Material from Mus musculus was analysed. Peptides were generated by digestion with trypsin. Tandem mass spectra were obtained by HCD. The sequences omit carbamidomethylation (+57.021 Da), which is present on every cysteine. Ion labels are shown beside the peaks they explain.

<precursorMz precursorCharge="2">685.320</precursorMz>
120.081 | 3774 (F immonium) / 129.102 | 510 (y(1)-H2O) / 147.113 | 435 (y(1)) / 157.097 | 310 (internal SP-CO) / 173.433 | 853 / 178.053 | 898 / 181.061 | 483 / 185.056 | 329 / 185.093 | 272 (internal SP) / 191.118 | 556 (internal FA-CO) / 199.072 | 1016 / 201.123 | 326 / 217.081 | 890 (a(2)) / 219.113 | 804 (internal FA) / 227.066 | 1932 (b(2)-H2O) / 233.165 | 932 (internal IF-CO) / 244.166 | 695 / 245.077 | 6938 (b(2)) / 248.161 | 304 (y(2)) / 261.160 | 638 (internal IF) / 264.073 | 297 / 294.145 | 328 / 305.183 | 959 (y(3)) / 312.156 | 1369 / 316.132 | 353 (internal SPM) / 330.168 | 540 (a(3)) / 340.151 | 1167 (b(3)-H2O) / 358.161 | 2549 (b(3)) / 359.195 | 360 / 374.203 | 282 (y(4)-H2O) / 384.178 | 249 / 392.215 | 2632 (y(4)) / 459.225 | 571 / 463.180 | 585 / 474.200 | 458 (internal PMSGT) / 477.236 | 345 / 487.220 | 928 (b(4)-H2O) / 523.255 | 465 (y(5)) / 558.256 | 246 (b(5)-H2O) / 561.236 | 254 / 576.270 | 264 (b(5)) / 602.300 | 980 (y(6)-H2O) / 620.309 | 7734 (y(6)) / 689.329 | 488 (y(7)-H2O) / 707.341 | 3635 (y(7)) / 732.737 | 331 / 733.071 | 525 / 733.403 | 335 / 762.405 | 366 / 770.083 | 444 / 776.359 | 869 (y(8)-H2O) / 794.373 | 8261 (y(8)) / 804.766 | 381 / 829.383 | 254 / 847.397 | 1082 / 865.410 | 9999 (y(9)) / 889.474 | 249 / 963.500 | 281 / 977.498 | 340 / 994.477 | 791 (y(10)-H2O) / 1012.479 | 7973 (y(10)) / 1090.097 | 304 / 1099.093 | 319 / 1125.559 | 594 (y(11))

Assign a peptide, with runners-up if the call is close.
EDIFASSPMSGTK
Probability: 0.99

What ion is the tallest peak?
m/z 865.410 is labelled y(9), which refers to the last 9 residues (ASSPMSGTK), charge 1+.

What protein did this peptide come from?
Tudor domain-containing protein 6 (Tdrd6, P61407), residues 1265 to 1277.

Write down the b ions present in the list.
b2, b3 and b5.